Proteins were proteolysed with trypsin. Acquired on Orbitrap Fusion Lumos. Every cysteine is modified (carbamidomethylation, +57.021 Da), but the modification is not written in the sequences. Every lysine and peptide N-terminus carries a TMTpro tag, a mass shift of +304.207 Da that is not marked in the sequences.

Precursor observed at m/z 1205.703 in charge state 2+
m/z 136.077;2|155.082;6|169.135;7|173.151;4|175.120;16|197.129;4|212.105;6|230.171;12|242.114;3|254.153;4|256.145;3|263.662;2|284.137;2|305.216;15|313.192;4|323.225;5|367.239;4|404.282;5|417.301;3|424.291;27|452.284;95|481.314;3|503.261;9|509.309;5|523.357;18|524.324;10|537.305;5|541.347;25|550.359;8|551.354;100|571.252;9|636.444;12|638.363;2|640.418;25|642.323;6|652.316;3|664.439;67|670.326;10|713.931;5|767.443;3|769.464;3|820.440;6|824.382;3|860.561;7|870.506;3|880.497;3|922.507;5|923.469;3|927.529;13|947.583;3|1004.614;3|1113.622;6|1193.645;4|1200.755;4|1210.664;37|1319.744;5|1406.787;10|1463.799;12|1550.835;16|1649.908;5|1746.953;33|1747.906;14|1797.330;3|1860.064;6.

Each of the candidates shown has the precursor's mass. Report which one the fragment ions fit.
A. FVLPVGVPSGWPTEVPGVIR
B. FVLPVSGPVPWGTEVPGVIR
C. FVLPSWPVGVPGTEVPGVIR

Candidate B.

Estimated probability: 99%
Annotated peaks: internal GP = 155.082; internal PV-CO = 169.135; y1 = 175.120; internal PV = 197.129; internal SGP = 242.114; internal GPV = 254.153; tag ion = 305.216; internal PGVI = 367.239; a1 = 424.291; b1 = 452.284; a2 = 523.357; y5-NH3 = 524.324; internal PVSGPV = 537.305; y5 = 541.347; b2 = 551.354; internal PWGTE = 571.252; a3 = 636.444; y6 = 640.418; b3 = 664.439; internal PWGTEV = 670.326; y7 = 769.464; b5 = 860.561; y8 = 870.506; y9 = 927.529; b7 = 1004.614; y11-NH3 = 1193.645; y11 = 1210.664; y13 = 1406.787; y14 = 1463.799; y15 = 1550.835; y16 = 1649.908; y17 = 1746.953